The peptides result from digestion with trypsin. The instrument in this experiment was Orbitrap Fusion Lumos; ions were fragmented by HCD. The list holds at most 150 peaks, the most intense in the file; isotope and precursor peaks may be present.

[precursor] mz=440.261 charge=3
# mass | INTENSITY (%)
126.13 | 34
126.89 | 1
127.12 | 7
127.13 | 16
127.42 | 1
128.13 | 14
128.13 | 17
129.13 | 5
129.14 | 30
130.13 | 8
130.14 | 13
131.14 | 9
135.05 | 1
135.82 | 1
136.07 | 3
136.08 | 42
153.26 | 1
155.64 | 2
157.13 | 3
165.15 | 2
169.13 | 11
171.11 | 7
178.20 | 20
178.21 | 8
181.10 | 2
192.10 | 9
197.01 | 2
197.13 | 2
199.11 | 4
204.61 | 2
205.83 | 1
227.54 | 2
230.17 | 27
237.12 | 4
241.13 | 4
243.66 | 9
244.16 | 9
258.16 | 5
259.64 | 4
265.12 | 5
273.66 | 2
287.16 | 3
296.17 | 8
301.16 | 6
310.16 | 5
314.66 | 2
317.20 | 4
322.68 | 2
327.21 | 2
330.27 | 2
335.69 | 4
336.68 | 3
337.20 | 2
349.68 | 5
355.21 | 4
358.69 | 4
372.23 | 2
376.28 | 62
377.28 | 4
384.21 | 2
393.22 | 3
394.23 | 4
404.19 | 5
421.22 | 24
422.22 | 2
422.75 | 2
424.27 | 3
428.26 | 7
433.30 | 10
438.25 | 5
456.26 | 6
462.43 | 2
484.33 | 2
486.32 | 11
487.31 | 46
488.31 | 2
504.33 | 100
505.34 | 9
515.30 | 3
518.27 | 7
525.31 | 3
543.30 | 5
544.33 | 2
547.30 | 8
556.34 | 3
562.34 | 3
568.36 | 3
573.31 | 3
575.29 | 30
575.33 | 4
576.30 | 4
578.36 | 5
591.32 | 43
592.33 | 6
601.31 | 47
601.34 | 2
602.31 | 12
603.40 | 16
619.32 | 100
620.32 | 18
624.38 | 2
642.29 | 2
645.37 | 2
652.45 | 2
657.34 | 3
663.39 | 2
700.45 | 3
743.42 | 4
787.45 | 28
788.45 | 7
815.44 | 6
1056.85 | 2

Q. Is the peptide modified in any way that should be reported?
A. Yes. What should be reported: a TMT 6/10/11-plex tag on K9.

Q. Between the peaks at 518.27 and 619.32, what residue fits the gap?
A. Difference 101.05, in line with threonine (T) (residue mass 101.05).

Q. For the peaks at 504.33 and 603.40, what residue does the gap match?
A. For a gap of 99.07, the match is valine (V), with residue mass 99.07.

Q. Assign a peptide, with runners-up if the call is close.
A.
1. YTRPTPVQK(+229.16) (confidence 99%)

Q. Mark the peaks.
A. 376.28 y1, 504.33 y2, 603.40 y3, 700.45 y4, 578.36 y8 2+, 265.12 b2, 421.22 b3, 518.27 b4, 259.64 b4 2+, 619.32 b5, 310.16 b5 2+, 358.69 b6 2+, 815.44 b7, 486.32 y2-H2O, 487.31 y2-NH3, 244.16 y2-NH3 2+, 404.19 b3-NH3, 601.31 b5-H2O, 301.16 b5-H2O 2+, 349.68 b6-H2O 2+, 237.12 a2, 393.22 a3, 591.32 a5, 787.45 a7, 169.13 internal PV-CO, 171.11 internal PT-CO, 181.10 internal PT-H2O, 197.13 internal PV, 199.11 internal PT, 258.16 internal TR, 337.20 internal TRP-H2O, 355.21 internal TRP, 456.26 internal TRPT, 136.08 imm. Y, 230.17 intact tag, 126.13 reporter ion, 127.12 reporter ion, 127.13 reporter ion, 128.13 reporter ion, 128.13 reporter ion, 129.13 reporter ion, 129.14 reporter ion, 130.13 reporter ion, 130.14 reporter ion, 131.14 reporter ion, 377.28 y1 isotope, 422.22 b3 isotope, 488.31 y2-NH3 isotope, 505.34 y2 isotope, 592.33 a5 isotope, 602.31 b5-H2O isotope, 620.32 b5 isotope, 788.45 a7 isotope

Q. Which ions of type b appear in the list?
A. b2, b3, b4, b5, b6 and b7.

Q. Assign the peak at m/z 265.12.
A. The ion at m/z 265.12 is b2, corresponding to the first 2 residues (YT), charge 1+.

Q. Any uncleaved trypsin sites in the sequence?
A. Zero missed sites.